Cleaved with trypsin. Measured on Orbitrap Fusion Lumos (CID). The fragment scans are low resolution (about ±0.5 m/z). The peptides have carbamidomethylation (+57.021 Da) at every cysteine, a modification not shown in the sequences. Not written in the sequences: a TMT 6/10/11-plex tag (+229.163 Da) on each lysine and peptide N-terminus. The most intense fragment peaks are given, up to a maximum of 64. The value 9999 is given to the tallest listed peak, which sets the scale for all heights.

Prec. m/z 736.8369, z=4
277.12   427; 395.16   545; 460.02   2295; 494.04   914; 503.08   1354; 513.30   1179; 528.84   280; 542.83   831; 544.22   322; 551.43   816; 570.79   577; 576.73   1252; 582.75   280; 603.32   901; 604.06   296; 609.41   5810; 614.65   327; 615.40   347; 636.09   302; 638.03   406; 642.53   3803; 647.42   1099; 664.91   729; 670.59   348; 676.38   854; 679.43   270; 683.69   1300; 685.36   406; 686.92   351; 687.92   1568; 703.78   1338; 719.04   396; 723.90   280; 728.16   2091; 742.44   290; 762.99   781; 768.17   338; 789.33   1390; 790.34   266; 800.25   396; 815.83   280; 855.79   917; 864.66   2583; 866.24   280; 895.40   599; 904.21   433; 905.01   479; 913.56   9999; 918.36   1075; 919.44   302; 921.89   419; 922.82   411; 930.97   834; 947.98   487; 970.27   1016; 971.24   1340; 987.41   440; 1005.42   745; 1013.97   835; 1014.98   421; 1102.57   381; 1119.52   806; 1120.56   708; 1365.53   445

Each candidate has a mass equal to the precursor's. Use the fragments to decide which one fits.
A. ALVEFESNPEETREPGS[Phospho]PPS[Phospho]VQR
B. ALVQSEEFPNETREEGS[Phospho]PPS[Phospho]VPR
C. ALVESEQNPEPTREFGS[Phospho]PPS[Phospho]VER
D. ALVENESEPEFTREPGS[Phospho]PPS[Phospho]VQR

A. b and y ions matched: 24 for A, 7 for B, 8 for C and 14 for D.

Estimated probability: 98%
Fragment matches: y8++ or y9-H3PO4++ (494.04); b3+ (513.30); y9++ (542.83); y15-H3PO4+++ or y14+++ (576.73); y15+++ (609.41); b4+ (642.53); y16+++ (647.42); y17+++ or y11-H2O++ (676.38); y11++ (685.36); b5+ (789.33); b5+ 13C (790.34); y13++ (800.25); y14-H3PO4++ (815.83); y14-H2O++ (855.79); y14++ or y15-H3PO4++ (864.66); y15++ (913.56); b6+ (918.36); b6+ 13C (919.44); b14++ (930.97); y16++ or y8-NH3+ (970.27); b7+ (1005.42); y17++ (1013.97); b8-NH3+ (1102.57); b8+ (1119.52); b8+ 13C (1120.56)